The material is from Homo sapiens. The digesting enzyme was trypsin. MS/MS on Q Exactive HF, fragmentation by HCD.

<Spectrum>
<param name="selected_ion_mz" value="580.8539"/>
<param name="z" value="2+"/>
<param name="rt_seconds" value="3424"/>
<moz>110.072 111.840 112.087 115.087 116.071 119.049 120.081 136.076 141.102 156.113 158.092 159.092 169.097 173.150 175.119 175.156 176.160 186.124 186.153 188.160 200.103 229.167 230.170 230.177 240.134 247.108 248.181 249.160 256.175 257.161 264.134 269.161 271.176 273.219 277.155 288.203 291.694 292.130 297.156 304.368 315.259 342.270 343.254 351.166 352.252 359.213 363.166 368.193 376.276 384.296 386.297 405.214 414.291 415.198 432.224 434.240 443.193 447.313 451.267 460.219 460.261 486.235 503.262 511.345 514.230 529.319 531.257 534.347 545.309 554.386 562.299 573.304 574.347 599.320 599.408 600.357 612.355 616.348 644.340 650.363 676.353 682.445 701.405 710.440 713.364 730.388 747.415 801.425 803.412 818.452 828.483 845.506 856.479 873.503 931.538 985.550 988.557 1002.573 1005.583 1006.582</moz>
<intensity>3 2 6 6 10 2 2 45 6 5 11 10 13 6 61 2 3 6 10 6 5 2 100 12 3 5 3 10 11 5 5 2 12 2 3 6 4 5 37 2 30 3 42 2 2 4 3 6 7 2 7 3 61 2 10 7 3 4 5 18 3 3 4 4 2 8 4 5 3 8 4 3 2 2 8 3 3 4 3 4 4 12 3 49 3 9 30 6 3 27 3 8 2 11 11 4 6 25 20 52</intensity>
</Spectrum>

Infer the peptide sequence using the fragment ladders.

The precursor at m/z 580.8539, charge 2+, has a neutral mass of 1159.693 Da.

The y ions, taken from the C-terminus, build up from water plus a proton (19.018):
y1 175.119: +156.101 = R
y2 288.203: +113.084 = L/I
y3 451.267: +163.064 = Y
y5 650.363: +199.096 = a gap (could be A + Q, in either order)
y6 747.415: +97.052 = P
y7 818.452: +71.037 = A
From the end of the y ladder to the whole peptide (MH+): 342.25 = L/I with the terminal +229.16

b series | from N-terminus | start H+ (1.007):
b1 343.254: +342.247 = L/I with the terminal +229.16
b2 414.291: +71.037 = A
b3 511.345: +97.054 = P
b5 710.440: +199.095 = a gap (could be A + Q, in either order)
b6 873.503: +163.063 = Y
Step from the final b ion to the whole peptide (MH+ - H2O): 269.19 = a gap (could be L/I + R, in either order)

So far the sequence reads (+229.16)-LAP(199.095 Da)YLR, with masses in place of the unread parts. L stands for leucine or isoleucine, which have the same mass.

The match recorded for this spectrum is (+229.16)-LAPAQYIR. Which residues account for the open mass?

199.095: AQ, 199.096 by calculation
Its calculated mass is 1159.692 Da, and the precursor gives 1159.693.

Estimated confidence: 0.99
Explained peaks: 112.087 is immonium R-NH3, 136.076 is immonium Y, 141.102 is internal AP-CO, 158.092 is y1-NH3, 169.097 is internal AP, 175.119 is y1, 200.103 is internal AQ, 230.170 is whole tag, 240.134 is internal APA, 249.160 is internal YI-CO, 264.134 is internal QY-CO, 271.176 is y2-NH3, 277.155 is internal YI, 288.203 is y2, 292.130 is internal QY, 297.156 is internal PAQ, 315.259 is a1, 343.254 is b1, 363.166 is internal AQY, 368.193 is internal APAQ, 386.297 is a2, 405.214 is internal QYI, 414.291 is b2, 434.240 is y3-NH3, 451.267 is y3, 460.219 is internal PAQY, 511.345 is b3, 562.299 is y4-NH3, 573.304 is internal PAQYI, 650.363 is y5, 682.445 is a5, 710.440 is b5, 730.388 is y6-NH3, 747.415 is y6, 801.425 is y7-NH3, 818.452 is y7, 845.506 is a6, 856.479 is b6-NH3, 873.503 is b6